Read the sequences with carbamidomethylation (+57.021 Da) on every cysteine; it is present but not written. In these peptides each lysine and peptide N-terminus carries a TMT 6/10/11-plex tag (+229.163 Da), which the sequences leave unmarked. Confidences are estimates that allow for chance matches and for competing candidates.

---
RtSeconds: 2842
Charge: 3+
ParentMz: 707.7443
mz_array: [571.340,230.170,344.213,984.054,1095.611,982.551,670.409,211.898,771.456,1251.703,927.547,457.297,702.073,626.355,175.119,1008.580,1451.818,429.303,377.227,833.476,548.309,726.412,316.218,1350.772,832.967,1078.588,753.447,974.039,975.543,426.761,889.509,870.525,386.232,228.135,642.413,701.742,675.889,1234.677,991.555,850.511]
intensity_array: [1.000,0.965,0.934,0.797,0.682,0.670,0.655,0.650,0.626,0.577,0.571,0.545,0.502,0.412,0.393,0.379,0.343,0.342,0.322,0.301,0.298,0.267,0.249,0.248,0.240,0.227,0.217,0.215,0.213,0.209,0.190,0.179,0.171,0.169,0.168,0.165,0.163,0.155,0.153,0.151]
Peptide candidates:
1. NINVTVGVSGTGGGFKR | 99%
Calculated mass: 2120.2108 Da | Matched intensity: 79% | Backbone bonds with an ion: 11 of 16 | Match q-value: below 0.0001 | Protein's organism: Synechococcus elongatus | Precursor neutral mass: 2120.211 Da
Matched peaks:
ion	m/z
y1	175.119
internal IN	228.135
tag ion	230.170
a1	316.218
b1	344.213
a2	429.303
b2	457.297
y9++	548.309
b3	571.340
y11++	626.355
a4	642.413
b4	670.409
y12++	675.889
p-H2O+++	701.742
p-NH3+++	702.073
y13++	726.412
b5-H2O	753.447
b5	771.456
y15++	832.967
y6-NH3	833.476
y6	850.511
b6	870.525
y16++	889.509
b7	927.547
y8-NH3	991.555
y8	1008.580
y9-NH3	1078.588
y9	1095.611
y11-NH3	1234.677
y11	1251.703
y12	1350.772
y13	1451.818

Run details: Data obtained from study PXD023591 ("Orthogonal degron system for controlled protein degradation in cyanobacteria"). Species sampled: Synechococcus elongatus PCC 7942 = FACHB-805. Sample details: strain: PCC 7942; method: TMT labelling, nanoLC-MS/MS Q Exactive HF-X, HCD DDA; mixed conditions: uninduced, 2 h induced, 4 h induced degron system (3 replicates each). Enzyme: trypsin.